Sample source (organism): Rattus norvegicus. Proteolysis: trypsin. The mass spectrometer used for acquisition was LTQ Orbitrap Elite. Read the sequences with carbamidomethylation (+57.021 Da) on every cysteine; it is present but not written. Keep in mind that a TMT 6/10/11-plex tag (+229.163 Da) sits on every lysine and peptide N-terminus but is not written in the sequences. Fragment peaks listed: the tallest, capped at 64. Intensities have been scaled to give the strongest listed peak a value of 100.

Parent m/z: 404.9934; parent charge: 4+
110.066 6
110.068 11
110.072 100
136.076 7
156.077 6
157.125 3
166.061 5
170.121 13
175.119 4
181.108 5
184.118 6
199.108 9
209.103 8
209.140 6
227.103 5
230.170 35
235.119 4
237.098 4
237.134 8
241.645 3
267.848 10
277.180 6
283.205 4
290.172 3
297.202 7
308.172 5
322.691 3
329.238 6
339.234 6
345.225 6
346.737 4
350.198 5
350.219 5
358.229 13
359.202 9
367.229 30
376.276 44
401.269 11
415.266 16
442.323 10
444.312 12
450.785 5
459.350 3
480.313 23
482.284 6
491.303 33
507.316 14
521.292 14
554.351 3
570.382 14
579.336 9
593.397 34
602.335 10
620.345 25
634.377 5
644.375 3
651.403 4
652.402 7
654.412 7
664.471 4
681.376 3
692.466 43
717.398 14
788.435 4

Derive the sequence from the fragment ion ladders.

Precursor m/z 404.9934, charge 4+, neutral mass 1615.944 Da.

For the y series, read from the C-terminus and start from water plus a proton (19.018):
y1 376.276: +357.258 = K(+229.16)
y2 491.303: +115.027 = D
y3 620.345: +129.042 = E
y4 717.398: +97.053 = P
y5 788.435: +71.037 = A
The gap from the last y ion to the whole peptide (MH+) is 828.52, which corresponds to a gap that this step does not resolve

With a proton (1.007) as the starting point, the b ladder from the N-terminus reads:
b1 367.229: +366.222 = H with the terminal +229.16
b2 480.313: +113.084 = L/I
b3 593.397: +113.084 = L/I
b4 692.466: +99.069 = V

The complement of y 788.435 lies 137.06 from b 692.466: H

Peptide: HLLVHAPEDK | calculated mass: 1615.945 Da. Telling L from I takes more than these masses.

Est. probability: 99%
What each peak is: 110.07 [imm H]; 181.11 [int(HA-CO)]; 184.12 [b1++]; 199.11 [int(PE-CO)]; 209.10 [int(HA)]; 209.14 [int(VH-CO)]; 227.10 [int(PE)]; 230.17 [tag ion]; 237.13 [int(VH)]; 277.18 [b5+++]; 297.20 [b3++]; 308.17 [int(VHA)]; 339.23 [a1+]; 346.74 [b4++]; 350.20 [y4-H2O++]; 350.22 [int(LVH)]; 359.20 [y4++]; 367.23 [b1+]; 376.28 [y1+]; 415.27 [b5++]; 450.79 [b6++]; 480.31 [b2+]; 491.30 [y2+]; 593.40 [b3+]; 602.34 [y3-H2O+]; 620.35 [y3+]; 664.47 [a4+]; 692.47 [b4+]; 717.40 [y4+]; 788.44 [y5+]